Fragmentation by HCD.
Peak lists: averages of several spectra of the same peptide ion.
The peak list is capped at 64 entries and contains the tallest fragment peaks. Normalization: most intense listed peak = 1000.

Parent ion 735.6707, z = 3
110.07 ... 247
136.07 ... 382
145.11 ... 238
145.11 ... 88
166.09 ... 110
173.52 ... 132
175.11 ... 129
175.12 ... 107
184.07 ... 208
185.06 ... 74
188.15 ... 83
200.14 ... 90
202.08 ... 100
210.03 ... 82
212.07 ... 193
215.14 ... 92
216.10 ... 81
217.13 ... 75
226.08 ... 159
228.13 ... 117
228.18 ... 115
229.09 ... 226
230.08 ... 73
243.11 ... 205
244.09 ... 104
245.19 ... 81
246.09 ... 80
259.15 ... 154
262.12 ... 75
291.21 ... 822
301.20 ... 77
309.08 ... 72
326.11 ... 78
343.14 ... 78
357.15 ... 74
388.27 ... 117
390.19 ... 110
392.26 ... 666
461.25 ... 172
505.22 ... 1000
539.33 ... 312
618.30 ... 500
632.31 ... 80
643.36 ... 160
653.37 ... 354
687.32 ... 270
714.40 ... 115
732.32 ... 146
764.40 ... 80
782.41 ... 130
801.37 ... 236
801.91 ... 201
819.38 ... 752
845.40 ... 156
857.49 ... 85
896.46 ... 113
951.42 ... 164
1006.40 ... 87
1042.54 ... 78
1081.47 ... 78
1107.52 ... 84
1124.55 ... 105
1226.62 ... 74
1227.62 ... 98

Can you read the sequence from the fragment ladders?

Neutral mass 2203.990 Da (precursor m/z 735.6707, 3+).

The y series is read from the C-terminus and starts from water plus a proton (19.018):
y1 291.21: +272.19 = K(+144.10)
y2 392.26: +101.05 = T
y3 539.33: +147.07 = F
y4 653.37: +114.04 = N
y5 782.41: +129.04 = E
y6 896.46: +114.05 = N
y8 1124.55: +228.09 = a gap (could be M + P, or N + N, in either order)
Gap from the last y ion to MH+: 1080.45 = a gap (residues unknown)

The b ions, taken from the N-terminus, build up from a proton (1.007):
b1 259.15: +258.14 = N with the terminal +144.10
b2 390.19: +131.04 = M
b3 505.22: +115.03 = D
b4 618.30: +113.08 = L/I
b6 819.38: +201.08 = a gap (could be N + S, in either order)
b8 1081.47: +262.09 = a gap (could be D + F, or M + M, in either order)

So far the sequence reads [iTRAQ4plex]-NMDL[201.08 Da][262.09 Da][228.09 Da]NENFTK[iTRAQ4plex], with masses in place of the unread parts. Read L as L or I.

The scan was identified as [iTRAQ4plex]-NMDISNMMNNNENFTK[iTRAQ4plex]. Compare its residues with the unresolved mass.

SN weighs 201.075, for the gap of 201.08.
MM weighs 262.081, for the gap of 262.09.
NN weighs 228.086, for the gap of 228.09.
Calculated mass 2203.990 Da; observed 2203.990 Da.

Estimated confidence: 99%
Peak annotations: 505.22 = b3 | 291.21 = y1 | 819.38 = b6 | 392.26 = y2 | 618.30 = b4 | 653.37 = y4 | 539.33 = y3 | 687.32 = b5-H2O | 145.11 = whole tag | 801.37 = b6-H2O | 229.09 = int. NN | 184.07 = int. SN-H2O | 226.08 = int. NE-H2O | 259.15 = b1 | 782.41 = y5 | 896.46 = y6 | 390.19 = b2 | 1124.55 = y8 | 244.09 = int. NE | 202.08 = int. SN | 1107.52 = y8-NH3 | 216.10 = int. NE-CO | 246.09 = int. NM | 764.40 = y5-H2O | 343.14 = int. NNN | 1081.47 = b8 | 262.12 = int. NF